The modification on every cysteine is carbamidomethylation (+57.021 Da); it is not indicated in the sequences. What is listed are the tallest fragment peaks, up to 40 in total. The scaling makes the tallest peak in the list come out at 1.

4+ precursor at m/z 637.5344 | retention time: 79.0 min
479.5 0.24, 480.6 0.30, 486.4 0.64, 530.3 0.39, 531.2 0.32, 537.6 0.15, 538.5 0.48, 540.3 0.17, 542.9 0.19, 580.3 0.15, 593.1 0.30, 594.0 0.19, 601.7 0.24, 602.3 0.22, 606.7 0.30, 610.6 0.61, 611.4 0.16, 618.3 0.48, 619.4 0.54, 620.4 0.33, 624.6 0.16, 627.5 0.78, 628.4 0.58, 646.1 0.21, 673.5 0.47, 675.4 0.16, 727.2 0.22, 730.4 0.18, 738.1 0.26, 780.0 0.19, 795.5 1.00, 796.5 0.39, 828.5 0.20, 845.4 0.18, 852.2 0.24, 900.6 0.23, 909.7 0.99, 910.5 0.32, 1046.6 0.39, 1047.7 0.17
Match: RGEQCVDIDECTIPPYCHQR[Methyl] (confidence 35%)
Peak annotations: 486.4 -> y7++ or y11-H2O+++ | 542.9 -> y8++ | 601.7 -> b10++ | 673.5 -> y10++ | 730.4 -> b6 | 738.1 -> y11++ | 780.0 -> b13-H2O++ | 795.5 -> y12++ | 828.5 -> b14-H2O++ or b7-NH3 | 845.4 -> b7 | 852.2 -> y13++ | 909.7 -> y14++

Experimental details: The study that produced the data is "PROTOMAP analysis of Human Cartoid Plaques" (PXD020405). The sample originates from Homo sapiens. Sample details: material: carotid atherosclerotic plaque tissue; clinical group: carotid atherosclerosis; method: SDS-PAGE in-gel tryptic digest, label-free LC-MS/MS; fraction: gel band 9. Proteins were proteolysed with trypsin. The peptide ions were fragmented by CID. MS2 resolution: low (0.5 m/z tolerance).